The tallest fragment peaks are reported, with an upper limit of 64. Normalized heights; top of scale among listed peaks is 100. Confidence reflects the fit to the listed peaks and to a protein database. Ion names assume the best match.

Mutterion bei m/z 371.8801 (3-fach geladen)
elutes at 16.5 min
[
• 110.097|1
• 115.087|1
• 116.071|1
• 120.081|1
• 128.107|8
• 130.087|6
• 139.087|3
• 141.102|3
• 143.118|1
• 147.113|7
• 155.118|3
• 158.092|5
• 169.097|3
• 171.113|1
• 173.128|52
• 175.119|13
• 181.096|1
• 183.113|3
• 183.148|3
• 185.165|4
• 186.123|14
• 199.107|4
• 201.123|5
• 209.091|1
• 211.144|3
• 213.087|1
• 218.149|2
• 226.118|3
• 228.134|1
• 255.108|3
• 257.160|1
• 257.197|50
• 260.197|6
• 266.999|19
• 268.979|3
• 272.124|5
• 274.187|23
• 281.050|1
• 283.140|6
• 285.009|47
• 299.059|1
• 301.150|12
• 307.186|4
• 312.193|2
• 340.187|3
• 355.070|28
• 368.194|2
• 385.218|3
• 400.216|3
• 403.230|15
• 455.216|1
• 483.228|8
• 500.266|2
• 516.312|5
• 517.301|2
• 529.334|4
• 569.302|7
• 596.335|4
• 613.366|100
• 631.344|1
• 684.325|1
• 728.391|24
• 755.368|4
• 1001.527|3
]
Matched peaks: y(1) = 175.119 | y(2) = 274.187 | y(3) = 403.230 | y(4) = 516.312 | y(5) = 613.366 | y(5)++ = 307.186 | y(6) = 728.391 | b(2) = 201.123 | y(1)-NH3 = 158.092 | y(2)-NH3 = 257.160 | y(3)-H2O = 385.218 | y(5)-NH3 = 596.335 | b(2)-H2O = 183.113 | a(2) = 173.128 | int PL-CO = 183.148 | int GK = 186.123 | int PL = 211.144 | int DP = 213.087 | int GKD = 301.150 | int PLE = 340.187 | int VGKD = 400.216 | int DPLE = 455.216
Rank 1: TVGKDPLEVR (0.99)
Modified residues: none; Calculated monoisotopic mass: 1112.6190 Da; Precursor error: -0.5 ppm; Explained intensity: 53%; Bonds covered: 7 of 9; Species: Apis mellifera; Order not fixed by the main ion series: T1-V2, G3-K4

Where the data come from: Biological source: Apis mellifera. Protein cleavage by trypsin. For these measurements the instrument was Q Exactive.